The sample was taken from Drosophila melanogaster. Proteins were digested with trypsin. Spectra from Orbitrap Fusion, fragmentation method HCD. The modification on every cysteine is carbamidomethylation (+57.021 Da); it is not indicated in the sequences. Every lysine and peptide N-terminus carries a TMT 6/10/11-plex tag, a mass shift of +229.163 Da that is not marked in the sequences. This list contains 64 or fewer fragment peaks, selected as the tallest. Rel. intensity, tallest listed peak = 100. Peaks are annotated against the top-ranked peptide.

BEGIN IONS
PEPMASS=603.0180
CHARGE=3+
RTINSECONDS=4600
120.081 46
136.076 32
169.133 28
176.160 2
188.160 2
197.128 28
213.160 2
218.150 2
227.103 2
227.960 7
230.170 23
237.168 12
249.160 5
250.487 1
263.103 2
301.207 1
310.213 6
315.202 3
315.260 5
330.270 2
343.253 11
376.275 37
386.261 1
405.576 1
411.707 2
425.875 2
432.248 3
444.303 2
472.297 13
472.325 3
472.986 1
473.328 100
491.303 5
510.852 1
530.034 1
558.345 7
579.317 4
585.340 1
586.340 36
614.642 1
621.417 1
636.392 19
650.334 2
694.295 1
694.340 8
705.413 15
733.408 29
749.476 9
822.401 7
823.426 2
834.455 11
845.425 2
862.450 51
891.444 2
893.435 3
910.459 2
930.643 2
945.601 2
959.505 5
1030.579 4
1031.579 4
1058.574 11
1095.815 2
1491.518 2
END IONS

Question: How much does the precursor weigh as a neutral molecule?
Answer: Result 1806.032 Da; calc: (m/z − 1.00728) × 3.

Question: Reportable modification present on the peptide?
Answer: No, there is none to report.

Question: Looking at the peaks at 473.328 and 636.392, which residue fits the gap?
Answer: The two peaks differ by 163.064; this matches tyrosine (Y), residue mass 163.063.

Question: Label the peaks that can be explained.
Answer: y2+ (473.328) | b5+ (862.450) | imm. F (120.081) | y1+ (376.275) | b3+ (586.340) | imm. Y (136.076) | b4+ (733.408) | internal PV-CO (169.133) | internal PV (197.128) | tag ion (230.170) | y3+ (636.392) | a4+ (705.413) | b2+ (472.297) | y2++ (237.168) | b7+ (1058.574) | b1+ (343.253) | a5+ (834.455) | y4+ (749.476) | a3+ (558.345) | internal PVI (310.213) | a1+ (315.260) | b6+ (959.505) | a7+ M+1 (1031.579) | a7+ (1030.579) | a2+ (444.303) | internal VI (213.160) | y6+ (945.601) | b5-NH3+ (845.425) | internal EP (227.103)

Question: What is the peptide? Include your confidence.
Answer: IENFEPVIYPK
Confidence in the match: confident, 99%

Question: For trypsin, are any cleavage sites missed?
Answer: It has none.

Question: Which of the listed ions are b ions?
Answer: b1, b2, b3, b4, b5, b6 and b7.